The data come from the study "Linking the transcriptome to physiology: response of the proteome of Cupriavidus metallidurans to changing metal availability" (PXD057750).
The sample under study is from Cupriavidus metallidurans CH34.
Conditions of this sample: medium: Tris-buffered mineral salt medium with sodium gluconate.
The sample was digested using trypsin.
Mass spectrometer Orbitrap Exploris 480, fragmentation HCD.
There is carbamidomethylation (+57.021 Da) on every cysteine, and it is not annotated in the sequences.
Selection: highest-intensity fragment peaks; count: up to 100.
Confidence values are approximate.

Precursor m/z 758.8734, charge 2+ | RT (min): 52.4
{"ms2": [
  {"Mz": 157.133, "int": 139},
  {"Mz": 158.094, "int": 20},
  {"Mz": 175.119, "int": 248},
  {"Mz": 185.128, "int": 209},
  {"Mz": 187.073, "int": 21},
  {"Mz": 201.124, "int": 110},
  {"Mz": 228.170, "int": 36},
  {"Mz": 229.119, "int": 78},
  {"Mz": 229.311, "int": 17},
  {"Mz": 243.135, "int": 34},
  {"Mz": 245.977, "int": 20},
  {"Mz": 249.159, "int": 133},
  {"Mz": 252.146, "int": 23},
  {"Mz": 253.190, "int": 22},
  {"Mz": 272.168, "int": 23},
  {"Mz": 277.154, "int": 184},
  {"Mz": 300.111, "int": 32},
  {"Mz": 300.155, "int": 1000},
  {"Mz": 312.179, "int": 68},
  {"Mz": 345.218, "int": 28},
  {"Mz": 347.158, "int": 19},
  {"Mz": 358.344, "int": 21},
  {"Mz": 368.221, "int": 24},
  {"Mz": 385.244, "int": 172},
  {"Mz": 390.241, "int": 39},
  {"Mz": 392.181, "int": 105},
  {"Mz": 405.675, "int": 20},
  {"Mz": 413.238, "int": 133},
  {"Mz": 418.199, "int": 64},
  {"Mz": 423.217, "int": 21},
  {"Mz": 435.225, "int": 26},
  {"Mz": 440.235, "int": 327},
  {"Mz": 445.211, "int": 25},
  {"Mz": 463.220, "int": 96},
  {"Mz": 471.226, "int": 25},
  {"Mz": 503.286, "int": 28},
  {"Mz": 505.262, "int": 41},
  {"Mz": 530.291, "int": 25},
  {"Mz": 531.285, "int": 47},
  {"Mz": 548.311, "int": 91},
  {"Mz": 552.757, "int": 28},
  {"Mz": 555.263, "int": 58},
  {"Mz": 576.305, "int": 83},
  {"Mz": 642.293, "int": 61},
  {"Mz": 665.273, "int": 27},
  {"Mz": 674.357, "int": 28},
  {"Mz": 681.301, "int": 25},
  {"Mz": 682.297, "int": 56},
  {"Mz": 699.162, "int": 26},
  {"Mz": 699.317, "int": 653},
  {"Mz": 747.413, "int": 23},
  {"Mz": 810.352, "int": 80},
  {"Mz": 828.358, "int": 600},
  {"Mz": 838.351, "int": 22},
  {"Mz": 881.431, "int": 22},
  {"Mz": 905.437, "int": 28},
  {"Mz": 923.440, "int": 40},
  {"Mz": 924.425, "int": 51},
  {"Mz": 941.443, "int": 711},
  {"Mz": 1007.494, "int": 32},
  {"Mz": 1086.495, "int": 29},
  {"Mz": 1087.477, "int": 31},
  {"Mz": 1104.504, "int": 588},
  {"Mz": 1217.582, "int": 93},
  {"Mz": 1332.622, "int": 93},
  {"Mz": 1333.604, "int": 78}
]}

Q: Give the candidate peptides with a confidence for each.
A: LADLYLEGSDQHR (confidence 99%)

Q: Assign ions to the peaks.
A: {"a2": 157.133, "y1-NH3": 158.094, "y1": 175.119, "b2": 185.128, "int(AD)": 187.073, "int(DL-CO)": 201.124, "int(DL)": 229.119, "int(LE)": 243.135, "int(LY-CO)": 249.159, "int(LY)": 277.154, "b3": 300.155, "y2": 312.179, "a4": 385.244, "int(LYL)": 390.241, "int(DLY)": 392.181, "y7-H2O^2": 405.675, "b4": 413.238, "y3": 440.235, "int(ADLY)": 463.220, "y8^2": 471.226, "int(DLYL)": 505.262, "a5": 548.311, "y9^2": 552.757, "y4": 555.263, "b5": 576.305, "y5": 642.293, "y6-H2O": 681.301, "y6-NH3": 682.297, "y6": 699.317, "y7-H2O": 810.352, "y7": 828.358, "y8-H2O": 923.440, "y8-NH3": 924.425, "y8": 941.443, "y9-H2O": 1086.495, "y9-NH3": 1087.477, "y9": 1104.504, "y10": 1217.582, "y11": 1332.622}

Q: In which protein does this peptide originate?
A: Isoleucine--tRNA ligase (ileS, Q1LJB8), residues 586 to 598.

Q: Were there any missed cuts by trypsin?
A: There are none.

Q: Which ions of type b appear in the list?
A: b2, b3, b4 and b5.